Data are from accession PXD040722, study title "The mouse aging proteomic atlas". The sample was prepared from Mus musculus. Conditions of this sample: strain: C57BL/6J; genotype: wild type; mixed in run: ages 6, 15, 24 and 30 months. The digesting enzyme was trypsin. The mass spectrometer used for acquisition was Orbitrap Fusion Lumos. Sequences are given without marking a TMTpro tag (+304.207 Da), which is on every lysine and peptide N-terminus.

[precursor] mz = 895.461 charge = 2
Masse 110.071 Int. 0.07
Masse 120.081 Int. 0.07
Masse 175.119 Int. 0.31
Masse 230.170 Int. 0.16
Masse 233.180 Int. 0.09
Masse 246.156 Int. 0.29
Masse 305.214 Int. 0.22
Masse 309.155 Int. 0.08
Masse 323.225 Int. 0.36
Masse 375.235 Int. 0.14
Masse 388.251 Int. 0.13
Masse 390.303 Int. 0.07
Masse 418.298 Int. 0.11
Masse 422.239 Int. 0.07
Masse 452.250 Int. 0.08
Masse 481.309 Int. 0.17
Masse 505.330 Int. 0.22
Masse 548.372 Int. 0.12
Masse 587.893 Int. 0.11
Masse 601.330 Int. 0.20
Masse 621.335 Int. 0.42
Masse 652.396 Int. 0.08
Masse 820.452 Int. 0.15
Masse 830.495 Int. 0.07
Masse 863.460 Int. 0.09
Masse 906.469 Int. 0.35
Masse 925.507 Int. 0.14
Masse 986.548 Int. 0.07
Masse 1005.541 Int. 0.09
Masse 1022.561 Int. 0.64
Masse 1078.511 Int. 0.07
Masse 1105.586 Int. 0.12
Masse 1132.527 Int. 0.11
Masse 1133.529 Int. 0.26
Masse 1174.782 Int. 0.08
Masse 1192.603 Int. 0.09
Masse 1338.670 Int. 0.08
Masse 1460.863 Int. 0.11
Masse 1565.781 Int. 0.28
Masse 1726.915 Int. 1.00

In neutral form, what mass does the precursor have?
(m/z − 1.00728) × 2 = 1788.907 Da.

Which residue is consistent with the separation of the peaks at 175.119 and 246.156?
The gap amounts to 71.037; the matching residue is alanine (A) at residue mass 71.037.

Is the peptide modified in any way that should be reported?
Yes, namely oxidation on M1.

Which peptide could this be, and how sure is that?
* M(ox)FLGDAVDVFEAR: 99%

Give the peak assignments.
y5 621.34; y8 906.47; y1 175.12; y2 246.16; intact tag 305.21; b5-CH4SO 820.45; b8-CH4SO 1105.59; p-CH4SO²⁺ 863.46; y12 1338.67; b1 452.25; y10 1078.51; F immonium 120.08